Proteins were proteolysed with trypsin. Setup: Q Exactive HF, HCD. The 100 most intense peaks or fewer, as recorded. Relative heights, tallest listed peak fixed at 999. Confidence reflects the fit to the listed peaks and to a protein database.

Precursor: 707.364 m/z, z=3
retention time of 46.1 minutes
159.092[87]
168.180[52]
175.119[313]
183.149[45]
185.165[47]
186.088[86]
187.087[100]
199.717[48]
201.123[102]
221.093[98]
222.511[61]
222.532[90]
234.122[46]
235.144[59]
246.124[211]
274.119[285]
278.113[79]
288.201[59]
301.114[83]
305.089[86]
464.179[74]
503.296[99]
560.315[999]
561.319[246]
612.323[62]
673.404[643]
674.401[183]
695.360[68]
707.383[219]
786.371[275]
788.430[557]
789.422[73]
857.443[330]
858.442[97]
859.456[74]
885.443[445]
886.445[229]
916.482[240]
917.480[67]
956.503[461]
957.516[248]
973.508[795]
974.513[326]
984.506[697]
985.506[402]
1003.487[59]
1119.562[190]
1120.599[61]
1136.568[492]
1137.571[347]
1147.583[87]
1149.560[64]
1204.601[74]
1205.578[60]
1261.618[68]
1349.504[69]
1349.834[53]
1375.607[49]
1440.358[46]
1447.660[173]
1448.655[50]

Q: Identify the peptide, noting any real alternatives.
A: SWVRPC[+57.0215]VVYGGADIGSQLR (prob. 99%)

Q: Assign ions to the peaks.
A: 159.092 = immonium W, 175.119 = y1, 186.088 = int GGA, 221.093 = int YG, 246.124 = a2, 274.119 = b2, 278.113 = int YGG, 288.201 = y2, 301.114 = int GGAD, 503.296 = y4, 560.315 = y5, 561.319 = y5 13C, 673.404 = y6, 674.401 = y6 13C, 786.371 = b6, 788.430 = y7, 857.443 = a7, 858.442 = a7 13C, 859.456 = y8, 885.443 = b7, 886.445 = b7 13C, 916.482 = y9, 917.480 = y9 13C, 973.508 = y10, 974.513 = y10 13C, 984.506 = b8, 985.506 = b8 13C, 1119.562 = y11-NH3, 1136.568 = y11, 1137.571 = y11 13C, 1147.583 = b9, 1204.601 = b10, 1261.618 = b11, 1447.660 = b13, 1448.655 = b13 13C

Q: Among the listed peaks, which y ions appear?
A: y1, y2, y4, y5, y6, y7, y8, y9, y10 and y11.